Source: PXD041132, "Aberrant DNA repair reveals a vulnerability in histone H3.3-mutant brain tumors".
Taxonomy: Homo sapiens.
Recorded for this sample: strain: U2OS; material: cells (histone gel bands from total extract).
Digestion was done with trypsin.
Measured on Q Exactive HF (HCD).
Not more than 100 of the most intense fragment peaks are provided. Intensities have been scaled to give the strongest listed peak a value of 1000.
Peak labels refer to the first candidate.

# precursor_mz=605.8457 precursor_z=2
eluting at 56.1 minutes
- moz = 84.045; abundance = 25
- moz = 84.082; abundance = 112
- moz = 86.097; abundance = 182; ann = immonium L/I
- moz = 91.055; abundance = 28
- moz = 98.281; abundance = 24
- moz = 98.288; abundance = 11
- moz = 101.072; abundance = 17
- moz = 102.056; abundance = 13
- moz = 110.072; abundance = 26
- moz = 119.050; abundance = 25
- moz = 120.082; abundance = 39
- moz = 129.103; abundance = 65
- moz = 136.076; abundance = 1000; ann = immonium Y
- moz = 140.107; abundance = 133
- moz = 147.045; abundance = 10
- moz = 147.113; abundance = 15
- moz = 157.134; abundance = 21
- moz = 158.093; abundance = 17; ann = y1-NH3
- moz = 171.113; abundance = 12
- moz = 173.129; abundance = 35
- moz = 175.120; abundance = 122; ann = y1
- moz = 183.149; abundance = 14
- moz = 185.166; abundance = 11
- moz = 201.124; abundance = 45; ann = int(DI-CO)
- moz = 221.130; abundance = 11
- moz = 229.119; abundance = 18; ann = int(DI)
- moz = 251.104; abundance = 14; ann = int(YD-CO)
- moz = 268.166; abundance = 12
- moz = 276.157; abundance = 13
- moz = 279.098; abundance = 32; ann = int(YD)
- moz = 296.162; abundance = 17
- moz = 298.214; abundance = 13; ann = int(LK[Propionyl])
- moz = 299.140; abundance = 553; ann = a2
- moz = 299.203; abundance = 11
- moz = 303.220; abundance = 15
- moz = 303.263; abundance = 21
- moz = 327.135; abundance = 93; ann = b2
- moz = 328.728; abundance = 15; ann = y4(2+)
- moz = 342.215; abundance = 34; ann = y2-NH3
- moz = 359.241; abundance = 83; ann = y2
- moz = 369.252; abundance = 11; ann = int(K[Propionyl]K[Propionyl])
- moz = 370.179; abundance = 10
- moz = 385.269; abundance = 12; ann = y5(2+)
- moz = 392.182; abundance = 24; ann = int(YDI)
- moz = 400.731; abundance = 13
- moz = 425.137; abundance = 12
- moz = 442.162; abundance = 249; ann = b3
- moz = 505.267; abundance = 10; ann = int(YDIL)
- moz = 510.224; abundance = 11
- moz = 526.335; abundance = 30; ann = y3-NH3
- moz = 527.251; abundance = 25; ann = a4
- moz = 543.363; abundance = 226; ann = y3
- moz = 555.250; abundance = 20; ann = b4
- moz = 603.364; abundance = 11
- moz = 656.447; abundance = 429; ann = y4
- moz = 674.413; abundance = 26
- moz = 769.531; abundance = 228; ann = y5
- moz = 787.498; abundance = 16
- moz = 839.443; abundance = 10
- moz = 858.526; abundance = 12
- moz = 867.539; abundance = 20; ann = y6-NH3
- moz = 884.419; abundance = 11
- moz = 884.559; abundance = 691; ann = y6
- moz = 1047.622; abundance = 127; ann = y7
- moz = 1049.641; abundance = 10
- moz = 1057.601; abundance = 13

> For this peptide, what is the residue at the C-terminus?
Arginine (R)

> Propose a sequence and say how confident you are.
YYDILK[Propionyl]K[Propionyl]R
Probability correct: 90%
Other possibilities: nothing close